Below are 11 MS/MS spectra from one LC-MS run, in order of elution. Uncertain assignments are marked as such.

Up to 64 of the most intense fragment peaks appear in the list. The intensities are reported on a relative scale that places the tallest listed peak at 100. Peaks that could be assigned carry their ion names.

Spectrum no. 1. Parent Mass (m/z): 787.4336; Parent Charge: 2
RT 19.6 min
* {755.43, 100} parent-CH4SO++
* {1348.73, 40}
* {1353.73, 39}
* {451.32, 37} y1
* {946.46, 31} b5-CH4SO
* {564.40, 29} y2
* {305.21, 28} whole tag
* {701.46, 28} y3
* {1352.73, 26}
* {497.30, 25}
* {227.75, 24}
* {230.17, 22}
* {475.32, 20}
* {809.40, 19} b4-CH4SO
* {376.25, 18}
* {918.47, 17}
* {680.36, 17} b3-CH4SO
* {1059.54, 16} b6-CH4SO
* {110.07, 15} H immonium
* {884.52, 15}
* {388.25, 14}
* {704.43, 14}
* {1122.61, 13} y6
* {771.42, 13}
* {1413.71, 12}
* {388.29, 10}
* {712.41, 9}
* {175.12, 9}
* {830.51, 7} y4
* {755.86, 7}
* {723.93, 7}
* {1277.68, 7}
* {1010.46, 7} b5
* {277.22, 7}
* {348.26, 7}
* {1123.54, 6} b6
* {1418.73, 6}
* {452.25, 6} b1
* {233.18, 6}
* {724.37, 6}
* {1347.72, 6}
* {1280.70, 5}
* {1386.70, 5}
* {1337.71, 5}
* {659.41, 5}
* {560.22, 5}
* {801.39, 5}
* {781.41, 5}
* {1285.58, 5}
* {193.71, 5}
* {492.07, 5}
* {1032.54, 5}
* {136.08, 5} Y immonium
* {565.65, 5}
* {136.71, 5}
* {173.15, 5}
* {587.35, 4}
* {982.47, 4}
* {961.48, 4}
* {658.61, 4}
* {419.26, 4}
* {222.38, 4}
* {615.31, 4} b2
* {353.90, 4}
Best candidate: [+304.2071]-M[+15.9949]YEEHLK[+304.2071]
Posterior probability: 0.99
Modifications: a TMTpro tag on the N-terminus, oxidation on M1 and a TMTpro tag on K7
Chemical formula: C58[13C]14H114N12[15N]4O20S
Protein's organism: Homo sapiens

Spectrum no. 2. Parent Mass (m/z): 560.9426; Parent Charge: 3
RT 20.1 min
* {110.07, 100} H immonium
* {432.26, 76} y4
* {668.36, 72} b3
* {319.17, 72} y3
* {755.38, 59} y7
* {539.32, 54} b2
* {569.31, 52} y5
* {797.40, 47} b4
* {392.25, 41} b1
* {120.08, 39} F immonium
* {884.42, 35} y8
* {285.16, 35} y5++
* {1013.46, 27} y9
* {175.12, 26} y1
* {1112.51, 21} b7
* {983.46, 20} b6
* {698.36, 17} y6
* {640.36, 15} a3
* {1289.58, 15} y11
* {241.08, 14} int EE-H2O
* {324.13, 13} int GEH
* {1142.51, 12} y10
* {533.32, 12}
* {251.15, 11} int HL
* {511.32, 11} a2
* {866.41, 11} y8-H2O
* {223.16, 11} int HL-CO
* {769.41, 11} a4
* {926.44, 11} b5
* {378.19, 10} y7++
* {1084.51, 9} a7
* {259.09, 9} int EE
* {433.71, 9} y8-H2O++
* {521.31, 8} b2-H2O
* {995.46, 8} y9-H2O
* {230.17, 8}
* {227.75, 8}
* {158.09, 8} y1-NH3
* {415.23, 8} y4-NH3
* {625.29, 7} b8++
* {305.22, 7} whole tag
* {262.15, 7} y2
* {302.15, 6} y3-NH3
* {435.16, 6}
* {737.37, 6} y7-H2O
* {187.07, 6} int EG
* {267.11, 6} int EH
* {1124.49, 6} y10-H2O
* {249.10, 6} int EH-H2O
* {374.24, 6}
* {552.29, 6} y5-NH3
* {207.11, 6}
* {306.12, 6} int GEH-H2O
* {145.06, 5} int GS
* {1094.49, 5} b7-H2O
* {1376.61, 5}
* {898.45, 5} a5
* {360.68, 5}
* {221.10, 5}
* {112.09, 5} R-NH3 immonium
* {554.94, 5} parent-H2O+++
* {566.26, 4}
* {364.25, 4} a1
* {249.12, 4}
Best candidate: [+304.2071]-SFEEEGEHLGSR
Posterior probability: 0.99
Modifications: a TMTpro tag on the N-terminus
Chemical formula: C65[13C]7H110N18[15N]2O26
Protein's organism: Homo sapiens

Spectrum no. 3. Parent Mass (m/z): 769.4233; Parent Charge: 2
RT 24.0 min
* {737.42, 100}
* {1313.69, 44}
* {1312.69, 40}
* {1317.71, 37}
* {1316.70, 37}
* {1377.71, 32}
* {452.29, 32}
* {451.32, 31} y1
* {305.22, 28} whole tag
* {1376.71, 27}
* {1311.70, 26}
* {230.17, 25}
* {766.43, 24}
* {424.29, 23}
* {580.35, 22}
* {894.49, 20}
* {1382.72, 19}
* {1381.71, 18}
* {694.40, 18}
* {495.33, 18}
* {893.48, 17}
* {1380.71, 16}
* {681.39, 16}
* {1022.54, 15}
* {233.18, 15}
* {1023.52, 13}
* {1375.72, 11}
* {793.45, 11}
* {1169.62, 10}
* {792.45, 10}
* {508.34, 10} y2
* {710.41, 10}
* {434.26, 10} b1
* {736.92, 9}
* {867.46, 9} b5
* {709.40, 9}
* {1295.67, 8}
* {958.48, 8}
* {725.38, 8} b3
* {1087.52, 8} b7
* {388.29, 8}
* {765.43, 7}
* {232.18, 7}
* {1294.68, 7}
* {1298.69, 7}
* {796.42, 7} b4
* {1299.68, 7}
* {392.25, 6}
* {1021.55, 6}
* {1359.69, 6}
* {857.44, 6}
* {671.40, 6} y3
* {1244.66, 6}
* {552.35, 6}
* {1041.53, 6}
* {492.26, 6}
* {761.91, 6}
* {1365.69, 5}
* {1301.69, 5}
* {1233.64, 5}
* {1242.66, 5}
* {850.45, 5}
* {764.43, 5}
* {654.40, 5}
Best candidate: [+304.2071]-EYQAAYGK[+304.2071]
Posterior probability: 0.90
Modifications: a TMTpro tag on the N-terminus and a TMTpro tag on K8
Chemical formula: C58[13C]14H110N12[15N]4O20
Protein's organism: Homo sapiens

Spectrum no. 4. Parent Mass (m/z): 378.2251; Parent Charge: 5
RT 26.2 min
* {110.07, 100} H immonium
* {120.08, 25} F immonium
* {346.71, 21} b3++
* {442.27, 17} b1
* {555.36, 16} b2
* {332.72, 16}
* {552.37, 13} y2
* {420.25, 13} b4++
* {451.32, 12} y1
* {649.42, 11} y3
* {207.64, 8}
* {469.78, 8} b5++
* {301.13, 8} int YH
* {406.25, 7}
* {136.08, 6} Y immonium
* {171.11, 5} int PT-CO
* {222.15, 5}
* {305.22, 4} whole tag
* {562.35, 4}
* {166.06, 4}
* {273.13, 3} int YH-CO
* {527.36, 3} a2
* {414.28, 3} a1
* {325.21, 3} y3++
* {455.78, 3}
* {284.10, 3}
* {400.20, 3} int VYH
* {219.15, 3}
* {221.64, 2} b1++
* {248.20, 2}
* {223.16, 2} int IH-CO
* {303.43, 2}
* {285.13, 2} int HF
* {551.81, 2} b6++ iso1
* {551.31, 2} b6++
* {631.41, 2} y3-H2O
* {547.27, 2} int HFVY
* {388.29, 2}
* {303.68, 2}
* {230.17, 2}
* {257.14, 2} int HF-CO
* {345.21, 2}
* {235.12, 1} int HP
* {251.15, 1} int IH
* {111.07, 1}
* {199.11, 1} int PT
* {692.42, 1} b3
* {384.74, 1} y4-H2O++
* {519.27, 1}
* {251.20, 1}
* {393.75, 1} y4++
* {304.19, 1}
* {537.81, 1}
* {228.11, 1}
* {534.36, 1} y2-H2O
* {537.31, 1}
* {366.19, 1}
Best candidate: [+304.2071]-HIHFVYHPTK[+304.2071]
Posterior probability: 0.99
Modifications: a TMTpro tag on the N-terminus and a TMTpro tag on K10
Chemical formula: C78[13C]14H137N19[15N]4O19
Protein's organism: Homo sapiens

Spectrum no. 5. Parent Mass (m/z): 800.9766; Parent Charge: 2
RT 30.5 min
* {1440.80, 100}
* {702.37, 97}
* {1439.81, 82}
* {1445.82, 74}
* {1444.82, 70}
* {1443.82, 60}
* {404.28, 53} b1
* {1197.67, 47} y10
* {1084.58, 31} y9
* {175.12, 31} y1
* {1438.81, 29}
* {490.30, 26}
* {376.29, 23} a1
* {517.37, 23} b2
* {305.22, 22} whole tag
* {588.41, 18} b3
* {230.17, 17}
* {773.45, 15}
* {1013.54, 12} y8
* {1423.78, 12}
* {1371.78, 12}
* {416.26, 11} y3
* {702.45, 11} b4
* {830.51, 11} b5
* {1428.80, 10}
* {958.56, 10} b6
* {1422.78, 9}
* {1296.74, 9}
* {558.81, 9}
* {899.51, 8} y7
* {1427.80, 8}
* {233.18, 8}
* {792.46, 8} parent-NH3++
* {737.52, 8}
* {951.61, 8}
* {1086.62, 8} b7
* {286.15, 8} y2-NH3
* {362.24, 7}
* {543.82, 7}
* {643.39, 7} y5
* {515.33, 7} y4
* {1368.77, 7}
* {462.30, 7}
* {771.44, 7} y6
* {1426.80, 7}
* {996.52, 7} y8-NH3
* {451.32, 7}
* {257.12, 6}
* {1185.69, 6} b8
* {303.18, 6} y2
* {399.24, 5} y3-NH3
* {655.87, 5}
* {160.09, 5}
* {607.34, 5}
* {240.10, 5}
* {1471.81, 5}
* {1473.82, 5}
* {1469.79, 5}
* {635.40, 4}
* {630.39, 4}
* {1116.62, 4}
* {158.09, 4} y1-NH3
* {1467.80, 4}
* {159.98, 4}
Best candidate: [+304.2071]-VIANQQQVLQR
Posterior probability: 0.99
Modifications: a TMTpro tag on the N-terminus
Chemical formula: C63[13C]7H122N20[15N]2O20
Protein's organism: Homo sapiens

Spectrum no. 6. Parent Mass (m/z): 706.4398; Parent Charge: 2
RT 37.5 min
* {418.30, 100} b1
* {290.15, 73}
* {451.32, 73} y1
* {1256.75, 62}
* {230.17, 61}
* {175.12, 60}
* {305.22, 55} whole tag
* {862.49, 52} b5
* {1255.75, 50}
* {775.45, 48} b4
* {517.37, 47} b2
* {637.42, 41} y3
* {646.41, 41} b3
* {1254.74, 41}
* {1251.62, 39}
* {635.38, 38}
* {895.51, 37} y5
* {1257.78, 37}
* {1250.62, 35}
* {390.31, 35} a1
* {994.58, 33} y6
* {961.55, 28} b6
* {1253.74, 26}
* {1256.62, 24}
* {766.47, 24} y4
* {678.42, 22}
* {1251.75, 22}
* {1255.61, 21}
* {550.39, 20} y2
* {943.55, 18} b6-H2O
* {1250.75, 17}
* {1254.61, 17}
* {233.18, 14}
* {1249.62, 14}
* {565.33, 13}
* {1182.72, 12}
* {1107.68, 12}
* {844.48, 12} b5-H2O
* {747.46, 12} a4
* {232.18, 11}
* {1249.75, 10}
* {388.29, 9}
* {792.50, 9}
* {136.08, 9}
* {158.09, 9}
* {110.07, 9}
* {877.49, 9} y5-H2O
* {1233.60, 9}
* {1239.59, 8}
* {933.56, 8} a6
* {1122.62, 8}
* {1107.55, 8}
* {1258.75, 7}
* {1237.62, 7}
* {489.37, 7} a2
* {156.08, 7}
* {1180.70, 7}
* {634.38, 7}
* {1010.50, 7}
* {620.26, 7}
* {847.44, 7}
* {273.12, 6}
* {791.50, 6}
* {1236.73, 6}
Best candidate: [+304.2071]-LVEESVK[+304.2071]
Posterior probability: 0.99
Modifications: a TMTpro tag on the N-terminus and a TMTpro tag on K7
Chemical formula: C51[13C]14H112N10[15N]4O19
Protein's organism: Homo sapiens

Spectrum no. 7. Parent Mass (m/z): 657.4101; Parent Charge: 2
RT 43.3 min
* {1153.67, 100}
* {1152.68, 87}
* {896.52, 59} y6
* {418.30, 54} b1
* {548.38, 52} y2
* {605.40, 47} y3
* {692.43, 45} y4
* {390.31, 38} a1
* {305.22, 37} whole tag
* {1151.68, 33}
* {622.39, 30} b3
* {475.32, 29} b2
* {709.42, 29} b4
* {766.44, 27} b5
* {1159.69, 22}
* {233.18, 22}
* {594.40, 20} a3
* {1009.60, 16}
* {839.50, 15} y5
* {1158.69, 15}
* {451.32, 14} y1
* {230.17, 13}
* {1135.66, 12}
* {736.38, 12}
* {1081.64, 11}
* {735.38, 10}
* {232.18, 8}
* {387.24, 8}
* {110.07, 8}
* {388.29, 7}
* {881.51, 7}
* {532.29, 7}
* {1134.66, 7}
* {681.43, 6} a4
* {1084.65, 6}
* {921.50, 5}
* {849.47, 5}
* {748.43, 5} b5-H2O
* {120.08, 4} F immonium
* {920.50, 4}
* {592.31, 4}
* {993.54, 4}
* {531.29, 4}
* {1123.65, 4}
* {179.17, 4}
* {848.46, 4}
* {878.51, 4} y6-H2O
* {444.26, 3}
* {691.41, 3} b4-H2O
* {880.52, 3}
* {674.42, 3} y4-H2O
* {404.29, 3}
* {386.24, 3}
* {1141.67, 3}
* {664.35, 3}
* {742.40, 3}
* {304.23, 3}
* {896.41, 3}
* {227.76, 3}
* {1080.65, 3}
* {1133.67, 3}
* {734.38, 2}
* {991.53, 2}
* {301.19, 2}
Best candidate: [+304.2071]-IGFSGPK[+304.2071]
Posterior probability: 0.99
Modifications: a TMTpro tag on the N-terminus and a TMTpro tag on K7
Chemical formula: C49[13C]14H102N10[15N]4O15
Protein's organism: Homo sapiens

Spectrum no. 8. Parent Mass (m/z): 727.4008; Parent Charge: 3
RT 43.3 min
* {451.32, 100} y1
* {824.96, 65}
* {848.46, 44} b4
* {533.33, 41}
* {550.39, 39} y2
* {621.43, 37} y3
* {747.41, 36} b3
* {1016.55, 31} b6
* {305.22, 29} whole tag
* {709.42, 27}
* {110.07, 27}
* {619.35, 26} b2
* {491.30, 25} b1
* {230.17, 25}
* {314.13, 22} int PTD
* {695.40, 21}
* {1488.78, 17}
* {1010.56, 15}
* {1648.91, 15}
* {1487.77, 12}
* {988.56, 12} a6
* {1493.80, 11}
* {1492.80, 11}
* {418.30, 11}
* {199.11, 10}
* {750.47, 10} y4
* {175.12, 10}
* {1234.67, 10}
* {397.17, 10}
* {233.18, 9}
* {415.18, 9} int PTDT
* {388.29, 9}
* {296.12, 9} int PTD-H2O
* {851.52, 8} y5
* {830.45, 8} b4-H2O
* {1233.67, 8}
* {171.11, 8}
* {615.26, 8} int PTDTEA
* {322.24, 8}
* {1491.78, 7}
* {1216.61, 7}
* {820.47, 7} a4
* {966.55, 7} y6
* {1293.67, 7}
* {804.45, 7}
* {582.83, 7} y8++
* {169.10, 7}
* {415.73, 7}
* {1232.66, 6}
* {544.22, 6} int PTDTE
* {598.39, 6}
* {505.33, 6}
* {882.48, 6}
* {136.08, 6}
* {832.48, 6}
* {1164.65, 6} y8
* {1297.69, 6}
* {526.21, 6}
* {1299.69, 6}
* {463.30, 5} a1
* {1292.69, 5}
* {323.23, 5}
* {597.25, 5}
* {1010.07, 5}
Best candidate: [+304.2071]-WQQTPAPTDTEAVK[+304.2071]
Posterior probability: 0.99
Modifications: a TMTpro tag on the N-terminus and a TMTpro tag on K14
Chemical formula: C85[13C]14H156N20[15N]4O30
Protein's organism: Homo sapiens

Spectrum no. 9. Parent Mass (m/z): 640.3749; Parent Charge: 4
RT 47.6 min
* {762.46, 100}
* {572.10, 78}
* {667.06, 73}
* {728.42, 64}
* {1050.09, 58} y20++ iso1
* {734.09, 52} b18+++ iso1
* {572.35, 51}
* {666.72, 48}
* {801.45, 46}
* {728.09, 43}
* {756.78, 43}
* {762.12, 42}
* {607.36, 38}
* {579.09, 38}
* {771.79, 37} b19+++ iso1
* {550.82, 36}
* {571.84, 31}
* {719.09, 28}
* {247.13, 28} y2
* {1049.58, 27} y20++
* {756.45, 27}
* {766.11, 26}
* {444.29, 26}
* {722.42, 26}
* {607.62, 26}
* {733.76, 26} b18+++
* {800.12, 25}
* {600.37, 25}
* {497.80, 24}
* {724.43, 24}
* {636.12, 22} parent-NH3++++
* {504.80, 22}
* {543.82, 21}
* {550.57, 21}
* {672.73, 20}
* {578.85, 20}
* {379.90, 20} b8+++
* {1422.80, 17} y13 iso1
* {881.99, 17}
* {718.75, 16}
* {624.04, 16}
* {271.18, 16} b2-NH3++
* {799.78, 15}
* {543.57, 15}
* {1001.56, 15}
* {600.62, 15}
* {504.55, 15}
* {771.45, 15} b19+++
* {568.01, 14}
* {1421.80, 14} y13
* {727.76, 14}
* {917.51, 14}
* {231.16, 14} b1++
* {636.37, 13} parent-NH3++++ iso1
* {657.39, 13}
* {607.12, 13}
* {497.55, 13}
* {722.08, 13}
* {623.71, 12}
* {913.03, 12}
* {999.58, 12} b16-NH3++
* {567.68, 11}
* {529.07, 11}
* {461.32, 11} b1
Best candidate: [+304.2071]-RPPAAPSRPTIIRPAEPSLLD
Posterior probability: 0.60
Other possibilities: another sequence or form (0.40)

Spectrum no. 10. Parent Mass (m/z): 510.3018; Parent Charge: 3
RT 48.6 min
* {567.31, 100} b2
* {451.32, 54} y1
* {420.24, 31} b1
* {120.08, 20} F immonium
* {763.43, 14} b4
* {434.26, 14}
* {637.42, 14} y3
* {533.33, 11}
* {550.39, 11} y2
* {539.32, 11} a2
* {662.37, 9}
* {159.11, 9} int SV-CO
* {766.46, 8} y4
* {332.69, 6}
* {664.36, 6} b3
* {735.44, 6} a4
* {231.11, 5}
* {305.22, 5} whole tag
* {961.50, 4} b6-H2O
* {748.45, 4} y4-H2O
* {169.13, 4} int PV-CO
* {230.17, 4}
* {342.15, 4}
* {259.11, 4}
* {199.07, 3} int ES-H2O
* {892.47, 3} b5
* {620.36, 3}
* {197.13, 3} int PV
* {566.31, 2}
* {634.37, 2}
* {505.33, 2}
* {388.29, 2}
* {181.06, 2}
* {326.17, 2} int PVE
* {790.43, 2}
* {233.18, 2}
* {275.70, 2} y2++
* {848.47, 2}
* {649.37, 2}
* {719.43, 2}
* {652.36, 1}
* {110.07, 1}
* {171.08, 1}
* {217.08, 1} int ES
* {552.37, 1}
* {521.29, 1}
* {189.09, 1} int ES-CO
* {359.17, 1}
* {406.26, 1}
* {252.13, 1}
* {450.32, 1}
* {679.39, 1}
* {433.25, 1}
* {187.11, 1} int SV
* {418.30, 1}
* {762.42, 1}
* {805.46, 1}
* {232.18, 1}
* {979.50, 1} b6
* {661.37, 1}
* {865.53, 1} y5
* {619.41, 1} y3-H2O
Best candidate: [+304.2071]-DFPVESVK[+304.2071]
Posterior probability: 0.99
Modifications: a TMTpro tag on the N-terminus and a TMTpro tag on K8
Chemical formula: C58[13C]14H115N11[15N]4O20
Protein's organism: Homo sapiens

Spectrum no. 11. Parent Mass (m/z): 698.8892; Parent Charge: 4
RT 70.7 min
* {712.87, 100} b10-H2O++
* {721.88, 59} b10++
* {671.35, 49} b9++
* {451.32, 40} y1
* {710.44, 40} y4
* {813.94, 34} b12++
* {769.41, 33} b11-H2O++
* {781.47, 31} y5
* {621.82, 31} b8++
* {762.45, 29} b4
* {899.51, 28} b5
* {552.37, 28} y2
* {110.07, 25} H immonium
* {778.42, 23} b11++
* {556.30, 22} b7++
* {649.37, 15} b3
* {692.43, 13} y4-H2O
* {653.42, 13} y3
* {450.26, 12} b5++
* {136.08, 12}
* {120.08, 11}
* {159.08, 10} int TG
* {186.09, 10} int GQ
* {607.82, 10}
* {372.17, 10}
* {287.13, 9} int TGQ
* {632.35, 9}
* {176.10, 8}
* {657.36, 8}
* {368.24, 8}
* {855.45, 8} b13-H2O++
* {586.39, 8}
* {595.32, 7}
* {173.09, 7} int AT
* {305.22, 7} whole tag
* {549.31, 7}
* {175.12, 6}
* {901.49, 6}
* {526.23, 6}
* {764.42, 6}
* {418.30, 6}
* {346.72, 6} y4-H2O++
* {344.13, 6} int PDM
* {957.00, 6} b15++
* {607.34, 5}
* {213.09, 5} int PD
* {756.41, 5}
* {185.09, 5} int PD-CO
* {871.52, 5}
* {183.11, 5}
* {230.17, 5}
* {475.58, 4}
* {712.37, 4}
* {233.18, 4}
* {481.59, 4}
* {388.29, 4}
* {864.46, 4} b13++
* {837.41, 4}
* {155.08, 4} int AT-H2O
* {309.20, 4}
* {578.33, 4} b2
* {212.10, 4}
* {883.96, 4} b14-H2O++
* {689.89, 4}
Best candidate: [+304.2071]-C[+57.0215]LAIHPDMVTIATGQVAGTTK[+304.2071]
Posterior probability: 0.99
Modifications: a TMTpro tag on the N-terminus, carbamidomethylation on C1 and a TMTpro tag on K21
Chemical formula: C109[13C]14H208N28[15N]4O36S2
Protein's organism: Homo sapiens

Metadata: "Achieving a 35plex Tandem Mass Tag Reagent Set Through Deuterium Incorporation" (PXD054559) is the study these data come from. Taxon: Homo sapiens. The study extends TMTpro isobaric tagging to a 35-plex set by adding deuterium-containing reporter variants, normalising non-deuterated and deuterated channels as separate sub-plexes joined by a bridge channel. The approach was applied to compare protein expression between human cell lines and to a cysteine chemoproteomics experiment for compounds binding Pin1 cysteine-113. The sample: material: cells. The digest was prepared with trypsin. Fragmentation: HCD.